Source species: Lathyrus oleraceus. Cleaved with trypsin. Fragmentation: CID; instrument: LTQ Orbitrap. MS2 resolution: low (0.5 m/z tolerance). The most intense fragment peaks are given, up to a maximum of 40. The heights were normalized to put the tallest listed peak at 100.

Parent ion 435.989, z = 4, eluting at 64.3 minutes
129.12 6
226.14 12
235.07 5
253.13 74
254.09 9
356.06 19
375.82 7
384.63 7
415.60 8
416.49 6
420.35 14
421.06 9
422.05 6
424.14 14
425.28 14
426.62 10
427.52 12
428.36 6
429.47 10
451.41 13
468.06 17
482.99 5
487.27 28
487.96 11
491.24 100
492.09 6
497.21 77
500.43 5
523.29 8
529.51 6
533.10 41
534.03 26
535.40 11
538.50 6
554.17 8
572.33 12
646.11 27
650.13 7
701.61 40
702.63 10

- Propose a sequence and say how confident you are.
  HDPTPKPEAPVEKAPK
Confidence: firm
Other contenders: none

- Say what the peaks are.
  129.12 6 y1-H2O
226.14 12 b4 2+ or y2-H2O
235.07 5 b2-H2O
253.13 74 b2
254.09 9 unassigned
356.06 19 y10 3+
375.82 7 unassigned
384.63 7 unassigned
415.60 8 unassigned
416.49 6 unassigned
420.35 14 y8 2+
421.06 9 unassigned
422.05 6 unassigned
424.14 14 unassigned
425.28 14 unassigned
426.62 10 unassigned
427.52 12 unassigned
428.36 6 unassigned
429.47 10 unassigned
451.41 13 unassigned
468.06 17 unassigned
482.99 5 unassigned
487.27 28 b9 2+
487.96 11 unassigned
491.24 100 unassigned
492.09 6 unassigned
497.21 77 y14 3+
500.43 5 unassigned
523.29 8 unassigned
529.51 6 unassigned
533.10 41 y10 2+
534.03 26 unassigned
535.40 11 unassigned
538.50 6 unassigned
554.17 8 unassigned
572.33 12 y5
646.11 27 y12 2+
650.13 7 b12 2+
701.61 40 unassigned
702.63 10 unassigned